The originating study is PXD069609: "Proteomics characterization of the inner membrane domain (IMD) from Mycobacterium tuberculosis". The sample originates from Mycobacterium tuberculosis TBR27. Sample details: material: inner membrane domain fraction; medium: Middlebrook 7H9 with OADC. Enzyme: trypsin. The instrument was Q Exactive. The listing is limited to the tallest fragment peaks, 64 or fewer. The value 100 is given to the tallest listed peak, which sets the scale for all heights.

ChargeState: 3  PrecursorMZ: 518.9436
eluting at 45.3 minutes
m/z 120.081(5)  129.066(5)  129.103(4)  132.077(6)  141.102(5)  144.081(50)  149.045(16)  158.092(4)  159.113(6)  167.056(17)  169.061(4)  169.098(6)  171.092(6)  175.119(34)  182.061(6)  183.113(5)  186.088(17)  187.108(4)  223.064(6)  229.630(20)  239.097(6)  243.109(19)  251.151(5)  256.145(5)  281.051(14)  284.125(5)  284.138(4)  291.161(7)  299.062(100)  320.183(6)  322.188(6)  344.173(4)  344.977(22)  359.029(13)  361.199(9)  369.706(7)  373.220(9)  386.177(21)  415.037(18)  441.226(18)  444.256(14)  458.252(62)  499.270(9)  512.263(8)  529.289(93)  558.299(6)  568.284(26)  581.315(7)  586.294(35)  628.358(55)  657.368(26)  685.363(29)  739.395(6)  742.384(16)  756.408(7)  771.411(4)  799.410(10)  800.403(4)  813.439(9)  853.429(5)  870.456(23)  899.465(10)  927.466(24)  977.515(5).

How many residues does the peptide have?
Residues: 15.

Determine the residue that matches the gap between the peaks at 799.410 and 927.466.
The gap is 128.056, which matches glutamine (Q), residue mass 128.059.

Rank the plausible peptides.
1. GRGDISVGGQVAPWR: confident, 99%

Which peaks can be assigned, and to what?
y1+ (175.12); y2+ (361.20); y3+ (458.25); y3++ (229.63); y4+ (529.29); y5+ (628.36); y7+ (813.44); y8+ (870.46); b4+ (386.18); b6+ (586.29); b7+ (685.36); b8+ (742.38); b9+ (799.41); b10+ (927.47); y1-NH3+ (158.09); y2-NH3+ (344.17); y3-NH3+ (441.23); y4-NH3+ (512.26); y6-NH3+ (739.40); y8-NH3+ (853.43); b6-H2O+ (568.28); a6+ (558.30); a7+ (657.37); a9+ (771.41); a10+ (899.47); int. AP-CO (141.10); int. SV-CO (159.11); int. AP (169.10); int. GQ (186.09); int. SV (187.11); int. GGQ (243.11); int. PW-CO (256.15); int. PW (284.14); b9+ 13C (800.40)

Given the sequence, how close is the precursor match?
That is an error of +1.7 ppm, since the calculated m/z is 518.9427.

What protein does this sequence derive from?
Esterase of the alpha-beta hydrolase superfamily (A4S10_03224, A0A0E8NSG4), residues 124 to 138; it is shared, with other genes numbering 1.

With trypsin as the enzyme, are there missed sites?
Missed cleavage count: 1; located after R2.

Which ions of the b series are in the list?
b4, b6, b7, b8, b9 and b10.